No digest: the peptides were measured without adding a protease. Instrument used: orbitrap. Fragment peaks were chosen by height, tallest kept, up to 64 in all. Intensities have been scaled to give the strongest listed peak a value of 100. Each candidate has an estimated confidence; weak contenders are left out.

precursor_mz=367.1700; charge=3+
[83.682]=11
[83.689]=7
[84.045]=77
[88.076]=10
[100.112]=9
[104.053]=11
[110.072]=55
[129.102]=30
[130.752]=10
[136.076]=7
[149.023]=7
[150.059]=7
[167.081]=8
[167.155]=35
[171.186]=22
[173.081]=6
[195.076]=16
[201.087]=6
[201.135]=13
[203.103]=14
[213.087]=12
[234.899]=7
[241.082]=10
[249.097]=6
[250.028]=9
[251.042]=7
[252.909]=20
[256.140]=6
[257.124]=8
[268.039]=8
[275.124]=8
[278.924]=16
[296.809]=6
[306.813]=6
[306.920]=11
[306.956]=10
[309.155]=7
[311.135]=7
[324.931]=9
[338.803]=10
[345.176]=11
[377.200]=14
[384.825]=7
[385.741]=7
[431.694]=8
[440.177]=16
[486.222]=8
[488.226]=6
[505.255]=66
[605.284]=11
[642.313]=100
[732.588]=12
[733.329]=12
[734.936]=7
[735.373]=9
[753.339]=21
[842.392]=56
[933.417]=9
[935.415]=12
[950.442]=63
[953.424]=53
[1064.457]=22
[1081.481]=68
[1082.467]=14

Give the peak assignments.
84.045 imm E-H2O
104.053 imm M
110.072 imm H
150.059 y1
201.087 internal-EA
241.082 b2-NH3
311.135 b3-H2O
377.200 y3
431.694 b7-NH3 2+
440.177 b4-H2O
486.222 y8 2+
488.226 y4-NH3
505.255 y4
642.313 y5
753.339 y6-H2O
842.392 y7
933.417 b8-NH3
950.442 b8
953.424 y8-H2O

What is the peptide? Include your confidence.
QEAEHQRAM
ID confidence: 0.99
Also possible: none close

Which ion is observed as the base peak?
The signal at m/z 642.313 corresponds to y5, namely the last 5 residues (HQRAM), charge 1+.

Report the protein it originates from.
Ras GTPase-activating-like protein IQGAP1 (IQGAP1, P46940), residues 1416 to 1424.

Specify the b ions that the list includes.
b8.

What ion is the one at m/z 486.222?
m/z 486.222 is y8 2+: the last 8 residues (EAEHQRAM), charge 2+.